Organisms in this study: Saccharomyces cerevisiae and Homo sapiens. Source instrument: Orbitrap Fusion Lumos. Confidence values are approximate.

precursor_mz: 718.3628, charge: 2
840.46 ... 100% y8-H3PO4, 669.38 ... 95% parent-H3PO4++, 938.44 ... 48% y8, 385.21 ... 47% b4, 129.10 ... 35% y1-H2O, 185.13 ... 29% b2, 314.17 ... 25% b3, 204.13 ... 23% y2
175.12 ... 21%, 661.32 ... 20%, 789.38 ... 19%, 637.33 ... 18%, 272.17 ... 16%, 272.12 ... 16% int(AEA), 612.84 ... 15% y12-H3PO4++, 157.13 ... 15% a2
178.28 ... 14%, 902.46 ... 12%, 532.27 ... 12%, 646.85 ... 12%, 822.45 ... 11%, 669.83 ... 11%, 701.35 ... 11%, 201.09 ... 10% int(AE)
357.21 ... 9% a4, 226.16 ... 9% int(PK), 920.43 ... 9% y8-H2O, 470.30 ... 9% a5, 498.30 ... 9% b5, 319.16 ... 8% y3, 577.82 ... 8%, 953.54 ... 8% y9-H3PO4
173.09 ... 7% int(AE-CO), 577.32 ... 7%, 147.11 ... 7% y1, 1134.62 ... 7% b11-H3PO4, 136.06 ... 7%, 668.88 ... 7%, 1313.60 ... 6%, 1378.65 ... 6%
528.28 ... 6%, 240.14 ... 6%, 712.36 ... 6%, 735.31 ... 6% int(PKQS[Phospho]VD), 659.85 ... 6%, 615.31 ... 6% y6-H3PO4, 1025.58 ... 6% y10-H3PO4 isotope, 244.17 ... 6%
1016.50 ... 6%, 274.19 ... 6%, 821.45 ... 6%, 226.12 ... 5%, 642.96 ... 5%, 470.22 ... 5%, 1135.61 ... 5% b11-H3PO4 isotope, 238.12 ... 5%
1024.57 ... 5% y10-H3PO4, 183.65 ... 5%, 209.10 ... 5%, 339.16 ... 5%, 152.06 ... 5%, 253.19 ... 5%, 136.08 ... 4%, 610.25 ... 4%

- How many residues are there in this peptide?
  13 amino acid residues.

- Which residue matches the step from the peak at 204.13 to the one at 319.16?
  With a residue mass of 115.03, aspartate (D) matches the gap of 115.03.

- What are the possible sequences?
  {"LAEALPKQS[Phospho]VDGK": 0.99}

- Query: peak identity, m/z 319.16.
  The peak at m/z 319.16 is y3: the last 3 residues (DGK), charge 1+.

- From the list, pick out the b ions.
  b2, b3, b4 and b5.

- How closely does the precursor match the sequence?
  The calculated m/z equals 718.3633; accordingly, the error equals -0.6 ppm.

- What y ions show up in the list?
  y1, y2, y3 and y8.